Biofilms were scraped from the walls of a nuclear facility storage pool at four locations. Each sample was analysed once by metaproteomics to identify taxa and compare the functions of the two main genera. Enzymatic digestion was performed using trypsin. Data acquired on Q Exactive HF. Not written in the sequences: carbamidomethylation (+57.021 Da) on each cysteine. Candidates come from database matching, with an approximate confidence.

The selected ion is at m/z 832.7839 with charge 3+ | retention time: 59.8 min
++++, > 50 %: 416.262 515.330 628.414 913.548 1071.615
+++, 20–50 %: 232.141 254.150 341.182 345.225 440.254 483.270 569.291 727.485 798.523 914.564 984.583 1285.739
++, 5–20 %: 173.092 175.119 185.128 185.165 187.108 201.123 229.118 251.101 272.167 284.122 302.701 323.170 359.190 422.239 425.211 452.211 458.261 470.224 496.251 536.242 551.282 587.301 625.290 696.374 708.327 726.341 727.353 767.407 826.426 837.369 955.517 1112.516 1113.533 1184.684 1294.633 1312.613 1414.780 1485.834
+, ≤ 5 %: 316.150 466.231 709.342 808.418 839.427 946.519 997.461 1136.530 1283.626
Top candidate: ATVSVEPAAGGAAETLSADAVLVAIGR
P(correct): 99%
Lower-ranked matches: n/a
Modifications: none
Elemental formula: C107H182N30O38
Calculated mass: 2495.3231 Da
Precursor mass error: +2.7 ppm
Explained intensity: 73%
Cleavages seen: 20 of 26
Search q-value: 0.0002
Precursor neutral mass: 2495.330 Da
Order not shown by the fragments: A1-T2, V3-S4, P7-A9, G10-A12
Interpreted peaks: 173.092 b2, 175.119 y1, 185.128 int AI, 187.108 int VS, 201.123 int TV, 229.118 int VE, 232.141 y2, 254.150 b3-18, 316.150 int SVE, 341.182 b4-18, 345.225 y3, 359.190 b4, 416.262 y4, 425.211 int PAAGGA, 440.254 b5-18, 458.261 b5, 515.330 y5, 569.291 b6-18, 587.301 b6, 628.414 y6, 727.485 y7, 798.523 y8, 808.418 b9-18, 826.426 b9, 913.548 y9, 946.519 y21-18(2+), 955.517 y21(2+), 984.583 y10, 1071.615 y11, 1184.684 y12, 1285.739 y13, 1294.633 b15-18, 1414.780 y14, 1485.834 y15